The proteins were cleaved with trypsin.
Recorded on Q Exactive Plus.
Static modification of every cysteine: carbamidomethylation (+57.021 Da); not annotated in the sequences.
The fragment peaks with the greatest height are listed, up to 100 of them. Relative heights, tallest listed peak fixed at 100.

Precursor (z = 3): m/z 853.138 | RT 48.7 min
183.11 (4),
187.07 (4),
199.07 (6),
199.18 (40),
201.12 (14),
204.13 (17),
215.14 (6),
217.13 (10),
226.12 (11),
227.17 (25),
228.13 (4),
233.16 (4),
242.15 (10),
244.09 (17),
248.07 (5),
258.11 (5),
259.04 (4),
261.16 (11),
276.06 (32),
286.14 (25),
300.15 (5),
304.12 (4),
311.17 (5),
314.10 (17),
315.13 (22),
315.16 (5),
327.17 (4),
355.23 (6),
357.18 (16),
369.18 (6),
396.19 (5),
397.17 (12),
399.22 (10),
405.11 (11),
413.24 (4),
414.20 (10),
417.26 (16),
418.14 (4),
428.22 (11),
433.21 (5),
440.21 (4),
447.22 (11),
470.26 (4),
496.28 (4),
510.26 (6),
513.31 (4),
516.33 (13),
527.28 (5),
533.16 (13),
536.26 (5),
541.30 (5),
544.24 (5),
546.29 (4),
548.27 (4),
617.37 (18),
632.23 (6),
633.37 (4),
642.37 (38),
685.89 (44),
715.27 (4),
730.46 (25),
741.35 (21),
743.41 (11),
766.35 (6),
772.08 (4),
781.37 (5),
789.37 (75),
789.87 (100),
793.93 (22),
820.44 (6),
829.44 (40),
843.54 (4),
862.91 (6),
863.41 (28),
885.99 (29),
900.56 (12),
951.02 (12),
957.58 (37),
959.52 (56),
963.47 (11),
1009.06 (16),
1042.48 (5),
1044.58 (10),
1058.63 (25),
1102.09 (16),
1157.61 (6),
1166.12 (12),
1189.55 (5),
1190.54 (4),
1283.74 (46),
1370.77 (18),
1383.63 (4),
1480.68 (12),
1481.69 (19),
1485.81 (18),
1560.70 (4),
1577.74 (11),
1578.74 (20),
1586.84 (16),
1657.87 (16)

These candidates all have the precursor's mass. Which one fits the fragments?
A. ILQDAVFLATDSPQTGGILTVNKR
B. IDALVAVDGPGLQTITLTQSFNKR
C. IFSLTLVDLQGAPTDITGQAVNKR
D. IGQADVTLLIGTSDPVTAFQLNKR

Option A. How many b and y ions match? 28 for A, 3 for B, 3 for C and 1 for D.

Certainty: 0.99
Assigned peaks:
| m/z | ion |
|---|---|
| 959.52 | y18(2+) |
| 1283.74 | y12 |
| 685.89 | y13(2+) |
| 199.18 | a2 |
| 829.44 | y16(2+) |
| 642.37 | y12(2+) |
| 957.58 | y9 |
| 885.99 | y17(2+) |
| 1058.63 | y10 |
| 286.14 | int. DAV |
| 227.17 | b2 |
| 730.46 | y6 |
| 793.93 | y15(2+) |
| 315.13 | int. QDA |
| 1485.81 | y14 |
| 617.37 | y5 |
| 1370.77 | y13 |
| 244.09 | int. QD |
| 1586.84 | y15 |
| 357.18 | int. LQD |
| 1657.87 | b16 |
| 1102.09 | y21(2+) |
| 417.26 | y3 |
| 1009.06 | y19(2+) |
| 201.12 | int. TV |
| 516.33 | y4 |
| 900.56 | y8 |
| 1166.12 | y22(2+) |
| 951.02 | y18-NH3(2+) |
| 428.22 | int. LQDA |
| 226.12 | int. PQ |
| 261.16 | int. FL |
| 743.41 | y14(2+) |
| 1044.58 | y20(2+) |
| 242.15 | int. LQ |
| 414.20 | int. QDAV |
| 215.14 | int. LT |
| 355.23 | b3 |
| 1157.61 | y22-NH3(2+) |
| 820.44 | y16-H2O(2+) |
| 315.16 | int. TVN |
| 541.30 | b5 |
| 433.21 | int. DAVF |
| 513.31 | a5 |
| 633.37 | y12-H2O(2+) |
| 187.07 | int. DA |
| 470.26 | b4 |
| 183.11 | int. TV-H2O |
| 304.12 | int. TDS |
| 327.17 | int. PQT |
| 843.54 | y7 |
| 233.16 | int. FL-CO |
| 228.13 | int. GGI |
Probable second peptide in the scan: DCEQVTVFPPGHFYLSTMNEGK/3 at m/z 852.72, with y2 204.13, b2 276.06, b3 405.11, y4 447.22, b4 533.16, b5 632.23, y9 1042.48, y10 1189.55, y12 1383.63, y13 1480.68, y14 1577.74